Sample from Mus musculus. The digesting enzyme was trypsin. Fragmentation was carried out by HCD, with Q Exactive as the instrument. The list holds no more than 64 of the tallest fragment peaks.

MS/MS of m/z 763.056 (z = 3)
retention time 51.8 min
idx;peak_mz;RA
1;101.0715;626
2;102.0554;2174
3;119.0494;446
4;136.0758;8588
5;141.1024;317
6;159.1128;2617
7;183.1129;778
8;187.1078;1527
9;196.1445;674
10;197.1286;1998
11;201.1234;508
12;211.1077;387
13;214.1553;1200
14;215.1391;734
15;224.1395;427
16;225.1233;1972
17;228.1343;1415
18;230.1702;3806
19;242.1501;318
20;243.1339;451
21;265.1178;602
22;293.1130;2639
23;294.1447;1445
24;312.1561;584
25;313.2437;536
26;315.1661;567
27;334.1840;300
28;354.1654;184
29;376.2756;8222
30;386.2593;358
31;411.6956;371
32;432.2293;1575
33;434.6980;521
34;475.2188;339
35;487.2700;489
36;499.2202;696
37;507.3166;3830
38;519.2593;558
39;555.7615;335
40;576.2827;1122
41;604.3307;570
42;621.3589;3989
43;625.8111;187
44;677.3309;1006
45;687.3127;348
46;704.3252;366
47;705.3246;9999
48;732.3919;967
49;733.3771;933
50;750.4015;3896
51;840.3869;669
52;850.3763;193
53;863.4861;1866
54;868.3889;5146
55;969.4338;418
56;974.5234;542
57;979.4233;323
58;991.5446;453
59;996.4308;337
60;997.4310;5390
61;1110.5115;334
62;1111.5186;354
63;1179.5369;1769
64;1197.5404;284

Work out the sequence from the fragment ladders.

Charge 3+ and m/z 763.056 put the neutral mass of the precursor at 2286.146 Da.

y ions, from the C-terminus, starting at water plus a proton (19.018):
y1 376.2756: +357.2578 = K(+229.16)
y2 507.3166: +131.0410 = M
y3 621.3589: +114.0423 = N
y4 750.4015: +129.0426 = E
y5 863.4861: +113.0846 = L/I
y6 991.5446: +128.0585 = Q
Spacing between the final y ion and MH+: 1295.61 = a gap, not read here

b ions, from the N-terminus, starting at a proton (1.007):
b2 432.2293: +431.2220 = a gap, perhaps A + M, or D + S, after taking off the terminal +229.16
b3 519.2593: +87.0300 = S
b4 576.2827: +57.0234 = G
b5 705.3246: +129.0419 = E
b6 868.3889: +163.0643 = Y
b7 997.4310: +129.0421 = E
b8 1110.5115: +113.0805 = L/I
b9 1197.5404: +87.0289 = S

Between the cleavages of b 1197.5404 and y 991.5446, by the precursor mass: 99.08 = V

These singly charged ions give only part of the sequence: <gap 431.2220>SGEYELSVQLENMK(tmt). Each L may be isoleucine.

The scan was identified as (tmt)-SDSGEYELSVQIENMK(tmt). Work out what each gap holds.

431.2220: (tmt)-SD, 431.222 by calculation
Calculated mass 2286.146 Da; observed 2286.146 Da.

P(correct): 99%
Fragment ions: imm Q (101.07), imm E (102.06), imm Y (136.08), internal-SV-CO (159.11), internal-LS-H2O (183.11), internal-SV (187.11), internal-LS (201.12), internal-QI-CO (214.16), internal-EL-CO (215.14), internal-EL-H2O (225.12), internal-VQ (228.13), cleaved tag (230.17), internal-QI (242.15), internal-EL (243.13), internal-EY-CO (265.12), internal-EY (293.11), internal-SVQ (315.17), y(1) (376.28), b(2) (432.23), y(6)-H2O 2+ (487.27), y(2) (507.32), b(3) (519.26), b(4) (576.28), y(3)-NH3 (604.33), y(3) (621.36), a(5) (677.33), b(5)-H2O (687.31), b(5) (705.32), y(4)-H2O (732.39), y(4)-NH3 (733.38), y(4) (750.40), b(6)-H2O (850.38), y(5) (863.49), b(6) (868.39), a(7) (969.43), y(6)-NH3 (974.52), b(7)-H2O (979.42), y(6) (991.54), b(7) (997.43), b(8) (1110.51), b(8) isotope (1111.52), b(9)-H2O (1179.54), b(9) (1197.54)